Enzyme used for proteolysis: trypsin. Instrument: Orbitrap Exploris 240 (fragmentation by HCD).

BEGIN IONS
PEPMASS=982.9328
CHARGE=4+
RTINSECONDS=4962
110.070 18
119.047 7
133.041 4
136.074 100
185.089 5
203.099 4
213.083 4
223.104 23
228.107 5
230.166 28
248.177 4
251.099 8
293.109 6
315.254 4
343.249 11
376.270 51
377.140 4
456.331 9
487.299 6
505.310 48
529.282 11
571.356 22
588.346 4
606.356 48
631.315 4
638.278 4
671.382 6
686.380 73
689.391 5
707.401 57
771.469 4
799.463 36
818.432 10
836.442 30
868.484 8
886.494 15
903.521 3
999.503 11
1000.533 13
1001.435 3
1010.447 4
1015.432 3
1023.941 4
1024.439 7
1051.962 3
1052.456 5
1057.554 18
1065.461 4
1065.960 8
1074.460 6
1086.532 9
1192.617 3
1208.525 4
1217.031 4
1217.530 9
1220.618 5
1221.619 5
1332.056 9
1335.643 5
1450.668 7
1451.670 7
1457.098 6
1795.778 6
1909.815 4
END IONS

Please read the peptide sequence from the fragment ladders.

The precursor, m/z 982.9328 with charge state 4+, has neutral mass 3927.702 Da.

y ions in order from the C-terminus, measured from water plus a proton (19.018):
y1 376.270: +357.252 = K(+229.16)
y2 505.310: +129.040 = E
y3 606.356: +101.046 = T
y4 707.401: +101.045 = T
y5 836.442: +129.041 = E
y6 999.503: +163.061 = Y
y7 1086.532: +87.029 = S
Beyond the last y ion, up to the whole peptide (MH+): 2842.18 = an unresolved gap

Here is the b series, read from the N-terminus and starting from a proton (1.007):
b1 343.249: +342.242 = L/I with the terminal +229.16
b2 456.331: +113.082 = L/I
b3 571.356: +115.025 = D
b4 686.380: +115.024 = D
b5 799.463: +113.083 = L/I
b6 886.494: +87.031 = S
b7 1000.533: +114.039 = N
b8 1057.554: +57.021 = G
b9 1220.618: +163.064 = Y
b10 1335.643: +115.025 = D
b11 1450.668: +115.025 = D
b? 1795.778: +345.110 = an unresolved gap
b? 1909.815: +114.037 = maybe N, or G + G

From b 1909.815, y 1086.532 and the neutral mass: 933.37 = an unresolved gap

These steps get as far as [+229.1629]-LLDDLSNGYDD[345.110][114.037][933.37]SYETTEK[+229.1629], leaving the gaps open. Leu and Ile weigh the same, so both are written L.

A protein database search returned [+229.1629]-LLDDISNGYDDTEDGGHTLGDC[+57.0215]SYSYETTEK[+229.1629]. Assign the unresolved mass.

Gap 345.110 -> TED (345.117)
Gap 114.037 -> GG (114.043)
Gap 933.37 -> HTLGDC[+57.0215]SY (933.365)
Calculated mass 3927.752 Da; observed 3927.702 Da.

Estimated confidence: very strong, 99%
Annotated peaks: imm. Y 136.074, b4 686.380, y4 707.401, y1 376.270, y2 505.310, y3 606.356, b5 799.463, y5 836.442, intact tag 230.166, internal SY-CO 223.104, b3 571.356, b8 1057.554, imm. H 110.070, b6 886.494, b7 1000.533, b1 343.249, y6 999.503, y5-H2O 818.432, b21++ 13C 1217.530, y7 1086.532, b23-NH3++ 1332.056, b2 456.331, b6-H2O 868.484, internal SY 251.099, b18-NH3++ 1065.960, b11 13C 1451.670, b11 1450.668, b17++ 13C 1024.439, internal YE 293.109, y2-H2O 487.299, b14 1795.778, b18++ 1074.460, b25-NH3++ 1457.098, b10 1335.643, internal TT-H2O 185.089, y4-H2O 689.391, b9 13C 1221.619, b9 1220.618, b18-H2O++ 1065.461, b17++ 1023.941, a1 315.254, internal TT 203.099, y3-H2O 588.346, b21++ 1217.031, imm. C(cam) 133.041, b21-NH3++ 1208.525, a5 771.469, y15++ 1010.447, b16 1909.815, y15-H2O++ 1001.435, b17-NH3++ 1015.432, a9 1192.617